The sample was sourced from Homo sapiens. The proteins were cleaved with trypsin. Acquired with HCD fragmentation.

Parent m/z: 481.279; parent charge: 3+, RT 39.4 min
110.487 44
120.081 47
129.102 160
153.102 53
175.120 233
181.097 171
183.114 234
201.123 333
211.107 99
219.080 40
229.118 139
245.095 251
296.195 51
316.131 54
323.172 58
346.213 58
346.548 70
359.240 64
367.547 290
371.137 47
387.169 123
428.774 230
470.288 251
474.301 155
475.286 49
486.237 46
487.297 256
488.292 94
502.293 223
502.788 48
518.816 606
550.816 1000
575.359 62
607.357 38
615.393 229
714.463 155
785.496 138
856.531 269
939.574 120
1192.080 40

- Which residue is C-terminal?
  R, arginine.

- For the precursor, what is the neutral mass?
  By the relation M = (m/z − 1.00728) × 3, M is 1440.815 Da.

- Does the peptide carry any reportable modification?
  Yes, it has oxidation on M5.

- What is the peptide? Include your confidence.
    EVIPM[Oxidation]AAVKQALR | secure, 99%

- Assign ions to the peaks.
  175.120 y1, 201.123 a2, 211.107 b2-H2O, 219.080 int. M[Oxidation]A, 229.118 b2, 245.095 int. PM[Oxidation], 316.131 int. PM[Oxidation]A, 359.240 y3, 367.547 y10+++, 387.169 int. PM[Oxidation]AA, 428.774 y8++, 470.288 y9-CH4SO++, 486.237 int. PM[Oxidation]AAV, 487.297 y4, 502.293 y9++, 518.816 y10-CH4SO++, 550.816 y10++, 575.359 y11-CH4SO++, 607.357 y11++, 615.393 y5, 714.463 y6, 785.496 y7, 856.531 y8, 939.574 y9-CH4SO